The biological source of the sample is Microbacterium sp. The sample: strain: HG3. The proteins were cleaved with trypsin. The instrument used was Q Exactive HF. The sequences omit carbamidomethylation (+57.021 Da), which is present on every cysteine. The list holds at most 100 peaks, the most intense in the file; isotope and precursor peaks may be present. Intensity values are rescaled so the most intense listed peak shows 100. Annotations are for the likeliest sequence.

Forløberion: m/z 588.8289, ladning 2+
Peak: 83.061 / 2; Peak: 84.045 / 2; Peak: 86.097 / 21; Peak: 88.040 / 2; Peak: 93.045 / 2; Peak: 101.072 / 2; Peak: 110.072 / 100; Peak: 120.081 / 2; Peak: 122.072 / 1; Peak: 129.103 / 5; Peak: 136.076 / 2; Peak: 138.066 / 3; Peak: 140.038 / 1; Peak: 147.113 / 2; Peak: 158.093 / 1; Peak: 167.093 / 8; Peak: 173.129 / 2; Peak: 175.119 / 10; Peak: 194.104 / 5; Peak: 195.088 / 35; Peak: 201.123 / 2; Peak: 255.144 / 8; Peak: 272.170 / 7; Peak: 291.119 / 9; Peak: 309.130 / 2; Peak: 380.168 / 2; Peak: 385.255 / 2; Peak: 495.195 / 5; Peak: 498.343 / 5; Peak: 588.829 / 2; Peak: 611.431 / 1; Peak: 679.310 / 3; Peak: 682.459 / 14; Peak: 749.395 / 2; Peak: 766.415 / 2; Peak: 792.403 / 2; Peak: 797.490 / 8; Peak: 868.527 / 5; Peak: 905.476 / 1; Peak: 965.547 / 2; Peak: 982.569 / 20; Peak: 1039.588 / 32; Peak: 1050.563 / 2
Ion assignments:
ion	m/z
L/I immonium	86.097
D immonium	88.040
H immonium	110.072
y1-17	158.093
a2	167.093
y1	175.119
b2	195.088
y2-17	255.144
y2	272.170
b3-18	291.119
b3	309.130
b4	380.168
y3	385.255
b5	495.195
y4	498.343
p^2+	588.829
y5	611.431
b7	679.310
y6	682.459
b8	792.403
y7	797.490
y8	868.527
b9	905.476
y9-17	965.547
y9	982.569
y10	1039.588
Proposed peptide: HGNADALILPR - 0.99
Modified residues: none; Precursor mass error: +1.8 ppm; Share of listed intensity explained: 89%; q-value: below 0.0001; Precursor neutral mass: 1175.643 Da